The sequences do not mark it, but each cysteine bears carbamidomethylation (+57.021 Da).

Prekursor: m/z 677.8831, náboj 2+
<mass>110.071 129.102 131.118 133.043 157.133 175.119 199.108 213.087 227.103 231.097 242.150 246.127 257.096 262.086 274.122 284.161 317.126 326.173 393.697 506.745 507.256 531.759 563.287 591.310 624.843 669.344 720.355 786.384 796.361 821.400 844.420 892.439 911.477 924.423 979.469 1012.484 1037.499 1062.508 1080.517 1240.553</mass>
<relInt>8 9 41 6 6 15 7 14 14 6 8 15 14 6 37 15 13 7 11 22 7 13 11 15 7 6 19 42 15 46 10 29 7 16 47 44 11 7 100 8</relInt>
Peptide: VAALRPQEESVR, 0.90
Modified residues: none
Elemental formula: C57H99N19O19
Monoisotopic mass: 1353.7365 Da
Error: +11.2 ppm
Share of listed intensity explained: 5%
Bond coverage: 3 of 11
Protein match: alpha-1,2-Mannosidase (Man1c1, Q6NXK9)
Protein positions: 124-135
Protein's organism: Mus musculus
Annotated peaks: 175.119 (y1 +R), 844.420 (y7), 242.150 (b3 +VAA)

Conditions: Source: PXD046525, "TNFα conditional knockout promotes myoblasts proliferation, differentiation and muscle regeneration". The sample comes from Mus musculus. Sample conditions: material: primary myoblasts; genotype: floxed control (Tnf flox); time: 2 days differentiation; extract: cytoplasmic protein fraction. Proteins were subjected to digestion with trypsin. Mass spectrometer: Orbitrap Exploris 480. Fragmentation method: HCD.